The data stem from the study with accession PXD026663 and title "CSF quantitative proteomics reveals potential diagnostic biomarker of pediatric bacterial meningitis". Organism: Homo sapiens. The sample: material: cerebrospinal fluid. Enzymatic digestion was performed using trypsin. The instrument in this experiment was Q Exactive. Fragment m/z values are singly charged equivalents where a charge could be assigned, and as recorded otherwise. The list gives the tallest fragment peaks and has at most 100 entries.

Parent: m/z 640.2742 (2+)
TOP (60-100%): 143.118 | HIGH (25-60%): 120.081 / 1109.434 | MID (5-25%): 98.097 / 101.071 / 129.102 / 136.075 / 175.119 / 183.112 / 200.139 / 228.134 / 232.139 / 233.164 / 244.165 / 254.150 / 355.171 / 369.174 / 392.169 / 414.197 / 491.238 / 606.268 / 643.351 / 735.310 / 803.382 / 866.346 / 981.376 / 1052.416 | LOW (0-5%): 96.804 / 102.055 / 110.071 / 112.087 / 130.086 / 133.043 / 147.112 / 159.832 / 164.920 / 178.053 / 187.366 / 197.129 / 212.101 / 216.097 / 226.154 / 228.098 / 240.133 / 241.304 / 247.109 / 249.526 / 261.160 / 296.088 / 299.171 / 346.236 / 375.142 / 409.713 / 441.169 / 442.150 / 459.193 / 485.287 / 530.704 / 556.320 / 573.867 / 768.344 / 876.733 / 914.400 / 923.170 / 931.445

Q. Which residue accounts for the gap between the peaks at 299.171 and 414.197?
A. Peak-to-peak difference 115.026; matches aspartate (D), residue mass 115.027.

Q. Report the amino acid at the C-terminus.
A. Arginine (R)

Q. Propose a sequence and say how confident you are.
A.
#1 [Carbamidomethyl]-LGADMEDVC[Carbamidomethyl]GR, good, 85%

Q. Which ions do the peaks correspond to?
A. imm E (102.055); imm R-17 (112.087); imm C(cam) (133.043); a1 (143.118); y1 (175.119); a2 (200.139); b2 (228.134); y2 (232.139); b3 (299.171); y3-17 (375.142); y3 (392.169); b4 (414.197); y4 (491.238); y5 (606.268); y6 (735.310); y7 (866.346); y8 (981.376); y9 (1052.416); y10 (1109.434)

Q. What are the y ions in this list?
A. y1, y2, y3, y4, y5, y6, y7, y8, y9 and y10.

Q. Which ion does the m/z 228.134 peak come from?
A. The peak at m/z 228.134 is the ion b2, which here means the first 2 residues (LG), charge 1+.

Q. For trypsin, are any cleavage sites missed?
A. It has none.